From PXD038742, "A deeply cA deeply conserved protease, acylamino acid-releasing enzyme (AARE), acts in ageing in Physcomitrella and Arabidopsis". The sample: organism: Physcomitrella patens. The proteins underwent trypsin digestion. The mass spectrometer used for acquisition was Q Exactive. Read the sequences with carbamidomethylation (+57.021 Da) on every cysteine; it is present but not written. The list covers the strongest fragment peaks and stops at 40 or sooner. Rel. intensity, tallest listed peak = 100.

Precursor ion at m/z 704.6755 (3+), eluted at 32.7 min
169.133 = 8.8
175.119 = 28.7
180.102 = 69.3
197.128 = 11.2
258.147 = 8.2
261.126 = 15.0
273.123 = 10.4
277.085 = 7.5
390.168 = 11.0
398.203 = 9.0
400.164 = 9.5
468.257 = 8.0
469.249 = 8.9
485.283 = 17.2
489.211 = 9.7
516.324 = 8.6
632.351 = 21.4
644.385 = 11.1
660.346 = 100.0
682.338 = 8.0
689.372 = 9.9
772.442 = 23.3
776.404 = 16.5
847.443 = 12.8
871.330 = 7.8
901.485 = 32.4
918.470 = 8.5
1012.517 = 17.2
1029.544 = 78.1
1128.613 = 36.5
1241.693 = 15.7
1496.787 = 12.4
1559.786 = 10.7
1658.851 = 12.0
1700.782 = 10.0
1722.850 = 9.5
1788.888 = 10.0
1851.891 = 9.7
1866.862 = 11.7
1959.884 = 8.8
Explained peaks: 175.119 -> y1 +R | 516.324 -> y4 +NVK | 644.385 -> y5 +Q | 772.442 -> y6 +Q | 901.485 -> y7 +E | 1029.544 -> y8 +Q | 1128.613 -> y9 +V | 1241.693 -> y10 +L | 1559.786 -> y13 +GNM(ox) | 1722.850 -> y14 +Y | 1851.891 -> y15 +E | 261.126 -> b2 +LM(ox) | 390.168 -> b3 +E | 871.330 -> b7 | 1012.517 -> y8-17 | 1658.851 -> y14-64 | 197.128 -> b2-64 | 277.085 -> int M(ox)E
Top candidate: LM(ox)EYGNM(ox)LVQEQQNVKR 99%
Modified residues: oxidation on M2 and oxidation on M7; Formula: C88H146N26O30S2; Monoisotopic mass: 2111.0140 Da; Explained intensity: 47%; Cleavages seen: 11 of 16; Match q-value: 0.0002